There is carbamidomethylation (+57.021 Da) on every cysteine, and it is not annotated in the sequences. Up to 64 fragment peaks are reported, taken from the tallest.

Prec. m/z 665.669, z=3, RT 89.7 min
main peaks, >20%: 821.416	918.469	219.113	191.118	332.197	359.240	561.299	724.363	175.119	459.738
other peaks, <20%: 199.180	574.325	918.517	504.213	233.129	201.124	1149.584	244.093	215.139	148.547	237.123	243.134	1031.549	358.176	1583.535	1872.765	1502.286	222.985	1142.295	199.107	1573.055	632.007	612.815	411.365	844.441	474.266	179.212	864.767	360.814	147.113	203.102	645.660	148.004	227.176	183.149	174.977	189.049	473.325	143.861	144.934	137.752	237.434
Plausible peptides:
1. AFLLECTELPPYSDAIR	almost certain, 99%
PTMs: only the fixed ones
Monoisotopic mass: 1993.9819 Da
Explained intensity: 75%
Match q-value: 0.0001
Order not shown by the fragments: A1-F2, L4-E5, C6-E8, A15-I16
Assigned peaks: 175.119 y(1); 191.118 a(2); 199.180 int(LL-CO); 215.139 int(LE-CO); 219.113 b(2); 227.176 int(LL); 243.134 int(LE); 332.197 b(3); 358.176 int(PPY); 359.240 y(3); 459.738 y(8)++; 474.266 y(4); 504.213 int(LECT); 561.299 y(5); 574.325 b(5); 724.363 y(6); 821.416 y(7); 918.469 y(8); 1031.549 y(9)

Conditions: The enzyme used for digestion was trypsin. Acquired on Q Exactive.